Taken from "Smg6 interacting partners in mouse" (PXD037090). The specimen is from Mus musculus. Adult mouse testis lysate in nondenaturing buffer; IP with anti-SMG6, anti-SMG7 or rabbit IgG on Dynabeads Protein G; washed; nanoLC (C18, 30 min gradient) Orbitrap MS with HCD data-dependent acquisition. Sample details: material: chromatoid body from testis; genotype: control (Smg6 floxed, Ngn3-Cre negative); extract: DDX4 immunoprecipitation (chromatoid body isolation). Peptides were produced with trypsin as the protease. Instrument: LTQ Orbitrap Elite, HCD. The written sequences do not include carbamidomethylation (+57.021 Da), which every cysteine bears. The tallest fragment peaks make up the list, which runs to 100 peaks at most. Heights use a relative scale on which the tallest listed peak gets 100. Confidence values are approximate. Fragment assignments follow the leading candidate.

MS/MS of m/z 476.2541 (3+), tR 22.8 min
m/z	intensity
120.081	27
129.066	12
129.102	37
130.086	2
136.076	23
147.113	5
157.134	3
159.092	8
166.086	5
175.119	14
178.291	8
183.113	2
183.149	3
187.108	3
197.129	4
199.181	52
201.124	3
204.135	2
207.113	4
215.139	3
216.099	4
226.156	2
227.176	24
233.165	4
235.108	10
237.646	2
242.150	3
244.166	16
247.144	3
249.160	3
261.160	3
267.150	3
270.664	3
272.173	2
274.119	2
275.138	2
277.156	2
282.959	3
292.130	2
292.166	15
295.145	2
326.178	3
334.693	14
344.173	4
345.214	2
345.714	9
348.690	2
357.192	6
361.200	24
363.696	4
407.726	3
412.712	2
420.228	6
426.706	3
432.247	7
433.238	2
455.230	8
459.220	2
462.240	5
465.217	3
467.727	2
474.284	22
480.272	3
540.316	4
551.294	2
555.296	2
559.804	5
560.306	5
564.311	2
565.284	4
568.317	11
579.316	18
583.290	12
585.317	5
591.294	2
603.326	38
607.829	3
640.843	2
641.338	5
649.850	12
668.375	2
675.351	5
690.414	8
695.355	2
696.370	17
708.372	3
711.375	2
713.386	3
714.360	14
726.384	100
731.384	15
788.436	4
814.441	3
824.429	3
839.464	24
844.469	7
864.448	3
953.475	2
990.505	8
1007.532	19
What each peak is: [(175.119, "y1 +R"), (361.200, "y2 +W"), (474.284, "y3 +L"), (237.646, "y3^2+"), (603.326, "y4 +E"), (731.384, "y5 +Q"), (844.469, "y6 +I"), (1007.532, "y7 +Y"), (568.317, "y8^2+ +K"), (649.850, "y9^2+ +Y"), (129.066, "b2 +GA"), (292.130, "b3 +Y"), (420.228, "b4 +K"), (583.290, "b5 +Y"), (696.370, "b6 +I"), (348.690, "b6^2+"), (824.429, "b7 +Q"), (953.475, "b8 +E"), (344.173, "y2-NH3"), (585.317, "y4-H2O"), (714.360, "y5-NH3"), (357.192, "y5-H2O^2+"), (990.505, "y7-NH3"), (559.804, "y8-NH3^2+"), (640.843, "y9-H2O^2+"), (641.338, "y9-NH3^2+"), (274.119, "b3-H2O"), (565.284, "b5-H2O"), (555.296, "a5"), (668.375, "a6"), (455.230, "internal YKY"), (136.076, "imm. Y"), (159.092, "imm. W"), (560.306, "y8-NH3^2+ iso1")]
ID: GAYKYIQELWR
Confidence in the match: 0.99
Competing matches: none found
PTMs: none; Theoretical neutral mass: 1425.7405 Da; Mass error: -0.0 ppm; Explained intensity: 39%; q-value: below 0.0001; Source protein: Large ribosomal subunit protein eL15 (Rpl15, Q9CZM2); Residues: 2-12; Protein's organism: Mus musculus; Residues whose order the peaks leave open: G1-A2